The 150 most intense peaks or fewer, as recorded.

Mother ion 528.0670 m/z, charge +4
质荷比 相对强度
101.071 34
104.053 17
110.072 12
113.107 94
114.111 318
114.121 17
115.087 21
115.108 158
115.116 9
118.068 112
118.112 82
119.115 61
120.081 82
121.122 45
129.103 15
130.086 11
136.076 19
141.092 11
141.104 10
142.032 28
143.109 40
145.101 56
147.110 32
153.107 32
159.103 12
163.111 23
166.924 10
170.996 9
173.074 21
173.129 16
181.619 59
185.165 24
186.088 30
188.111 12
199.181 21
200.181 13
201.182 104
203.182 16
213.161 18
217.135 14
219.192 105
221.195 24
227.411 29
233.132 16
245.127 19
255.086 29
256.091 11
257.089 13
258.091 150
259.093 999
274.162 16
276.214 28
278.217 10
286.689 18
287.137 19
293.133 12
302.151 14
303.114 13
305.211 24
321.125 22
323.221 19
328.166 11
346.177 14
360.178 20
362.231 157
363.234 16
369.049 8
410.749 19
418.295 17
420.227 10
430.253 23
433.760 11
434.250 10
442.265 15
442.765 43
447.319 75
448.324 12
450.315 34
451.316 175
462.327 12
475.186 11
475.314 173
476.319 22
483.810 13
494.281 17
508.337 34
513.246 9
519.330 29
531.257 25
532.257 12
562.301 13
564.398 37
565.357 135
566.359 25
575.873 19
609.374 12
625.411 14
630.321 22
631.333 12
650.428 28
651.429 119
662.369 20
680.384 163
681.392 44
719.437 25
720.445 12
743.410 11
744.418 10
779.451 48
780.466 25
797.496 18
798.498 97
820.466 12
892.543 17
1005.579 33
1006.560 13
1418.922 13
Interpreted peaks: 101.07 -> immonium Q | 113.11 -> tag reporter | 114.11 -> tag reporter | 114.12 -> tag reporter | 115.11 -> tag reporter | 115.12 -> tag reporter | 118.11 -> tag reporter | 119.12 -> tag reporter | 121.12 -> tag reporter | 305.21 -> tag ion | 328.17 -> internal PFT-H2O | 346.18 -> internal PFT | 362.23 -> b1 | 363.23 -> b1 M+1 | 447.32 -> a2 | 448.32 -> a2 M+1 | 451.32 -> y1 | 475.31 -> b2 | 476.32 -> b2 M+1 | 508.34 -> y2 | 531.26 -> internal PFTGQ | 532.26 -> internal PFTGQ M+1 | 630.32 -> internal PFTGQV | 662.37 -> y3-H2O | 680.38 -> y3 | 681.39 -> y3 M+1 | 719.44 -> b4 | 720.45 -> b4 M+1 | 779.45 -> y4 | 892.54 -> y5
Proposed sequence: [iTRAQ8plex]-GIPFTGQVLLVD[Carbamidomethyl]GK[iTRAQ8plex], 55%
Precursor neutral mass: 2108.239 Da

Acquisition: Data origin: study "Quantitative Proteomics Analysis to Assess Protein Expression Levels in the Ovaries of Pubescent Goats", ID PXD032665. Sample: Capra hircus. The sample: strain: Anhui white goat; material: ovary; itraq mix: prepubertal and pubertal ovaries. Digestion of the proteins employed trypsin. The peptides were measured on Q Exactive HF.